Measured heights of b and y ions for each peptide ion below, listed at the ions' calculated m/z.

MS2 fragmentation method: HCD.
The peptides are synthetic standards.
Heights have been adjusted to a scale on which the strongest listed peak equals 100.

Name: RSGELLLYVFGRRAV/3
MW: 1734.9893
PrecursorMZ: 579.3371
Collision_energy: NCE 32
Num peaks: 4
543.2885 50 b5
656.3726 100 b6
769.4567 100 b7
790.4514 50 y14^2

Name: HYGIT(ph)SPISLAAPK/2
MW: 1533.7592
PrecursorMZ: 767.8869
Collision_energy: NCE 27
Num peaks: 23
147.1128 13 y1
244.1656 100 y2
301.1295 88 b2
315.2027 19 y3
358.1510 7 b3
386.2398 6 y4
471.2350 24 b4
499.3239 4 y5
575.2706 4 b10^2
586.3559 7 y6
610.7892 6 b11^2
652.2491 4 b5
699.3574 20 y13^2
739.2811 4 b6
796.4927 19 y8
883.5247 34 y9
949.4179 5 b8
1036.4500 5 b9
1064.5387 9 y10
1220.5712 9 b11
1234.6443 36 y12
1291.6083 32 b12
1397.7076 6 y13

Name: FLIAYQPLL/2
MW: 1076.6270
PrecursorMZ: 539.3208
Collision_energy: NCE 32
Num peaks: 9
132.1019 31 y1
245.1860 19 y2
261.1598 100 b2
342.2387 86 y3
374.2438 35 b3
445.2809 40 b4
608.3442 31 b5
736.4028 53 b6
833.4556 7 b7

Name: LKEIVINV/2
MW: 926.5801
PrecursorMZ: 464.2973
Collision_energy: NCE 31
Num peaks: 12
118.0863 39 y1
232.1292 71 y2
242.1863 25 b2
292.1943 1 b5^2
345.2133 7 y3
371.2289 39 b3
444.2816 2 y4
484.3130 40 b4
583.3813 100 b5
696.4655 33 b6
810.5084 11 b7
814.5033 5 y7

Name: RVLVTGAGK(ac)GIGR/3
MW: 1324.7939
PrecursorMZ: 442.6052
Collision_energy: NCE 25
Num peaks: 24
175.1190 3 y1
232.1404 22 y2
285.1921 2 b5^2
286.6794 15 y5^2
313.7029 2 b6^2
315.1901 15 y6^2
345.2245 8 y3
350.7086 8 y7^2
369.2609 9 b3
379.2194 4 y8^2
402.2459 100 y4
429.7432 5 y9^2
462.7849 3 b9^2
468.3293 25 b4
569.3770 10 b5
572.3515 15 y5
626.3984 42 b6
629.3729 52 y6
697.4355 18 b7
700.4100 11 y7
754.4570 10 b8
757.4315 17 y8
858.4792 2 y9
981.5840 3 b10

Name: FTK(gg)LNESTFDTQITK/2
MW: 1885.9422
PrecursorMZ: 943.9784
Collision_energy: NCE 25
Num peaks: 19
147.1128 7 y1
248.1605 22 y2
361.2445 15 y3
491.2613 38 b3
590.3508 26 y5
604.3453 39 b4
705.3777 11 y6
718.3882 16 b5
819.9203 56 y13^2
847.4308 20 b6
852.4462 16 y7
870.4442 27 y14^2
934.4629 23 b7
953.4938 18 y8
1035.5105 12 b8
1040.5259 58 y9
1169.5685 29 y10
1283.6113 100 y11
1396.6954 63 y12

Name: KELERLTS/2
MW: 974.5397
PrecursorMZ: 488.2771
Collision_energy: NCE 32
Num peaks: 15
106.0499 2 y1
207.0975 3 y2
258.1448 4 b2
320.1816 4 y3
328.6899 2 b5^2
371.2289 4 b3
385.2320 1 b6^2
435.7558 6 b7^2
476.2827 8 y4
500.2715 1 b4
605.3253 16 y5
656.3726 3 b5
718.4094 82 y6
769.4567 1 b6
847.4520 100 y7

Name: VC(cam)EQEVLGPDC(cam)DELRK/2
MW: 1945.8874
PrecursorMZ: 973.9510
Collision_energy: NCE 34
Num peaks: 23
147.1128 1 y1
260.1064 24 b2
303.2139 4 y2
389.1489 11 b3
416.2980 8 y3
516.7426 1 y8^2
517.2075 8 b4
545.2533 1 y9^2
545.3406 15 y4
601.7953 2 y10^2
646.2501 24 b5
660.3675 3 y5
745.3185 6 b6
820.3982 31 y6
924.4167 3 y15^2
935.4251 5 y7
1032.4779 33 y8
1089.4994 100 y9
1202.5834 65 y10
1301.6519 26 y11
1430.6945 15 y12
1558.7529 4 y13
1687.7955 7 y14

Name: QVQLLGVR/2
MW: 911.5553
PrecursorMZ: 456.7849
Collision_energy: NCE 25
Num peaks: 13
175.1190 12 y1
222.6501 2 y4^2
228.1343 21 b2
274.1874 4 y2
331.2088 100 y3
343.2214 8 y6^2
356.1928 7 b3
392.7556 1 y7^2
444.2929 83 y4
469.2769 3 b4
557.3770 63 y5
685.4355 91 y6
784.5040 7 y7

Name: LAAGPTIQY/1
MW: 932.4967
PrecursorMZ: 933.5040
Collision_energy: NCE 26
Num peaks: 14
185.1284 1 b2
256.1656 1 b3
310.1397 22 y2
313.1870 7 b4
410.2398 4 b5
423.2238 10 y3
511.2875 50 b6
524.2715 1 y4
621.3243 79 y5
624.3715 100 b7
678.3457 62 y6
749.3828 52 y7
752.4301 55 b8
820.4199 6 y8